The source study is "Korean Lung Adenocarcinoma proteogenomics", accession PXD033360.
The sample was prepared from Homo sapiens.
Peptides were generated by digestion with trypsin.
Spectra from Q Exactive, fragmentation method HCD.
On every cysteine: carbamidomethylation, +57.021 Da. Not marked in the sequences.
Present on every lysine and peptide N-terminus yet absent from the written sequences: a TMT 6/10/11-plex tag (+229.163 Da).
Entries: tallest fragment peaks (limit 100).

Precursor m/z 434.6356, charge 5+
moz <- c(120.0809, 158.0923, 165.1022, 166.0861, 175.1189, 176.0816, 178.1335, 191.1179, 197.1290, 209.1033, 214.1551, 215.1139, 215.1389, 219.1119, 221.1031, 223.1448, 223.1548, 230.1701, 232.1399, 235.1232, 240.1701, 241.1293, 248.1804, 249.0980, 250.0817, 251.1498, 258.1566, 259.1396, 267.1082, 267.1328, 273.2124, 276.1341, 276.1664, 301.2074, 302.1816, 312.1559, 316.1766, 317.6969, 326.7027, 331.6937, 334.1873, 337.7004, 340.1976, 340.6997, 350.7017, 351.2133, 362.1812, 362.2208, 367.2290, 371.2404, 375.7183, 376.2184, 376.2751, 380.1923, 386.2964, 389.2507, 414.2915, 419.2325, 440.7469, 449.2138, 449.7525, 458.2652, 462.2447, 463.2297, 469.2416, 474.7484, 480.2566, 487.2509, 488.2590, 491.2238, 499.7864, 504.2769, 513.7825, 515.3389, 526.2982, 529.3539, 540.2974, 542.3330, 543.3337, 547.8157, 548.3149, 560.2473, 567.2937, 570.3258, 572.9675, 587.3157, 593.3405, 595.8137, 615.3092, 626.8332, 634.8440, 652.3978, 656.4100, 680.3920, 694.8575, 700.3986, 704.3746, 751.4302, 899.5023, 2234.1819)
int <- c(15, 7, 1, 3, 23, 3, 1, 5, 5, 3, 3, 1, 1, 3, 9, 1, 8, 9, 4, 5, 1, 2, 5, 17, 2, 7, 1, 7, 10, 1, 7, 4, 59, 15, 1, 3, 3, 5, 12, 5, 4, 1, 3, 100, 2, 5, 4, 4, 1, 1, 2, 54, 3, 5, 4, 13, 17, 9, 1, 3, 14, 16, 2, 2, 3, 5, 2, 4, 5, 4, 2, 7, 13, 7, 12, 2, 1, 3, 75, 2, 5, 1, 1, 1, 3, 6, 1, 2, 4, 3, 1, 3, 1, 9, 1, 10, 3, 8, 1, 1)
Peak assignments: 175.12 = y1 | 276.17 = y2 | 389.25 = y3 | 504.28 = y4 | 301.21 = b1 | 414.29 = b2 | 543.33 = b3 | 680.39 = b4 | 340.70 = b4²⁺ | 751.43 = b5 | 376.22 = b5²⁺ | 449.75 = b6²⁺ | 513.78 = b7²⁺ | 570.33 = b8²⁺ | 634.84 = b9²⁺ | 158.09 = y1-NH3 | 258.16 = y2-H2O | 259.14 = y2-NH3 | 371.24 = y3-H2O | 487.25 = y4-NH3 | 587.32 = y5-CH4SO | 700.40 = y6-CH4SO | 331.69 = b4-H2O²⁺ | 440.75 = b6-H2O²⁺ | 694.86 = b10-NH3²⁺ | 273.21 = a1 | 386.30 = a2 | 515.34 = a3 | 652.40 = a4 | 191.12 = internal AF-CO | 197.13 = internal LT-H2O | 209.10 = internal HA | 215.14 = internal LT | 219.11 = internal AF | 223.15 = internal HI-CO | 249.10 = internal EH-H2O | 251.15 = internal HI | 267.11 = internal EH | 276.13 = internal FQ | 362.18 = internal LEH-H2O | 380.19 = internal LEH | 120.08 = F immonium | 230.17 = tag ion
Candidates, best first:
- ALEHAFQLEHIM[Oxidation]DLTR	0.90
Modifications: oxidation on M12
Calculated mass: 2168.1251 Da
Error: +7.6 ppm
Explained intensity: 75%
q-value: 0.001
Source protein: Cytoplasmic dynein 1 heavy chain 1 (DYNC1H1, Q14204)
Residues: 2436-2451
Organism: Homo sapiens
Stretches of unproven order: H10-M12